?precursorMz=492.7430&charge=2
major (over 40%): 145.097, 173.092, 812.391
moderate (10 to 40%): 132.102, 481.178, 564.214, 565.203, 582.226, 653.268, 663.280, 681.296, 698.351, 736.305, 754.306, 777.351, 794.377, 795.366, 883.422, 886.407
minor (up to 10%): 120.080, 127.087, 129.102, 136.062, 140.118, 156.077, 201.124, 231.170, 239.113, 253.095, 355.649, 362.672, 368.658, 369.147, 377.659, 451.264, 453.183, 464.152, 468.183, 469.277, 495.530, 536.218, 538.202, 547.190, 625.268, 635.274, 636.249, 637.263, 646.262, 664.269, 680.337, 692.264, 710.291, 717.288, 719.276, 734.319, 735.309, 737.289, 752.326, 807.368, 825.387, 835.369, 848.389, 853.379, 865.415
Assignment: TANNDHTVL
Reliability: very high
PTMs: none | Calculated mass: 983.4672 Da | Intensity explained: 62% | Bond coverage: 7 of 8 | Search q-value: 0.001 | Protein: Ankyrin repeat domain-containing protein 17 (ANKRD17, O75179) | Measured neutral mass: 983.471 Da | Order not shown by the fragments: N4-D5
Assigned peaks:
a2	145.10
y7	812.39
b2	173.09
y7-H2O	794.38
y7-NH3	795.37
b6	653.27
y8	883.42
b7	754.31
y6	698.35
int. NNDH	481.18
y1	132.10
b7-H2O	736.31
b7-NH3	737.29
a8	825.39
b7(2+)	377.66
y4-H2O	451.26
y8-H2O	865.42
b8-H2O	835.37
y6-H2O	680.34
b8	853.38
y4	469.28
int. NDHT	468.18
a6	625.27
b7-H2O(2+)	368.66
int. HT	239.11
int. DH	253.10
int. TV	201.12
y2	231.17
b7-NH3(2+)	369.15

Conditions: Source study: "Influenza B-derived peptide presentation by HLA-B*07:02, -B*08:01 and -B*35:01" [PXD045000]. Sample organism: Homo sapiens. Experimental condition: strain: C1R.B*35:01; material: B-lymphoblastoid cells; genotype: transfected with HLA-B*35:01; treatment: uninfected; extract: HLA class I peptides immunopurified with W6/32 antibody; fraction: pool 9. Digestion enzyme: none used. Measurements were performed with Q Exactive as the instrument.